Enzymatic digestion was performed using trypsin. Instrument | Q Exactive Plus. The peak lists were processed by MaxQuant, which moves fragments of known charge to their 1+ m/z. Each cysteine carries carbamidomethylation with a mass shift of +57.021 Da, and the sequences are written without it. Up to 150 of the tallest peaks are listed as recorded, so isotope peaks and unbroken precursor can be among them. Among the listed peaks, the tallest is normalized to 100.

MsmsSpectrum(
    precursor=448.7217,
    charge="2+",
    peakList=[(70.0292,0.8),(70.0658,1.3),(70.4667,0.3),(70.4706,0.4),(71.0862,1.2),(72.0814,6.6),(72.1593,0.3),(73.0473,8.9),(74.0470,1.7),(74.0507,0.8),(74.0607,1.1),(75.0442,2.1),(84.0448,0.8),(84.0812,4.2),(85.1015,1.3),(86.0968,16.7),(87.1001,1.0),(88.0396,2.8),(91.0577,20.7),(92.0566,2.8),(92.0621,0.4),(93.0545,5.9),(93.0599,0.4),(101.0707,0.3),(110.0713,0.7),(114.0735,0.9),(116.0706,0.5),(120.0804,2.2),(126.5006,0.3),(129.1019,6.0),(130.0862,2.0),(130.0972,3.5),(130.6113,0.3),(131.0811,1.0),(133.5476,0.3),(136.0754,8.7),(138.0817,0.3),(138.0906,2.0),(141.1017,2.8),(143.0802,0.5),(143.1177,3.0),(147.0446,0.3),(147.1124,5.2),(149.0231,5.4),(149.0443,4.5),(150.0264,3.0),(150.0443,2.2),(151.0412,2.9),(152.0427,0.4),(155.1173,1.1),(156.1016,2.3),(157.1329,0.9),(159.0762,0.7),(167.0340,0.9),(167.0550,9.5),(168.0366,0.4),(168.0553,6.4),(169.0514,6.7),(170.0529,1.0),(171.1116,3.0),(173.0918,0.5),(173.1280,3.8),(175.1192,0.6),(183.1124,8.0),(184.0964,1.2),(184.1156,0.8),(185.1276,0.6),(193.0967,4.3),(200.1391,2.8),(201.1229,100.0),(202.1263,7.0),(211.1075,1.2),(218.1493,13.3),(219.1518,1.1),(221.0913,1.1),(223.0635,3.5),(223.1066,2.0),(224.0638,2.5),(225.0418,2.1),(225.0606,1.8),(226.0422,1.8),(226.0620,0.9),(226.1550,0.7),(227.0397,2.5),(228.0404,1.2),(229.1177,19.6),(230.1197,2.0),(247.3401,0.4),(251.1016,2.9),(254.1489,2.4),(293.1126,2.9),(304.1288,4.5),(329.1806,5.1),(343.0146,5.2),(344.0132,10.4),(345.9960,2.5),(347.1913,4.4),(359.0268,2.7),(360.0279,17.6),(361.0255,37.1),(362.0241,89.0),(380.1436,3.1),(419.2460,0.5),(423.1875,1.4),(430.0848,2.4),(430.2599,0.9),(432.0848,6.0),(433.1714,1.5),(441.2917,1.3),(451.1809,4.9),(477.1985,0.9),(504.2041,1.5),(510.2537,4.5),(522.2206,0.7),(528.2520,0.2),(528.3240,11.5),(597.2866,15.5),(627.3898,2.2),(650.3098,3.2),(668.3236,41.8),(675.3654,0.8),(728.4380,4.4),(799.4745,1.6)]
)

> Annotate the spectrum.
201.1229	a2
668.3236	y6
229.1177	b2
86.0968	immonium L/I
597.2866	y5
218.1493	y2
136.0754	immonium Y
202.1263	a2 isotope
129.1019	y1-H2O
147.1124	y1
329.1806	y3-H2O
451.1809	internal ASYE
510.2537	y4
347.1913	y3
84.0812	immonium K-NH3
650.3098	y6-H2O
380.1436	internal SYE
200.1391	y2-H2O
88.0396	a1
130.0862	y1-NH3
230.1197	b2 isotope
211.1075	b2-H2O
219.1518	y2 isotope
87.1001	immonium L/I isotope
84.0448	immonium E-H2O

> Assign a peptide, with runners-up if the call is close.
1) DLASYEAK, 99%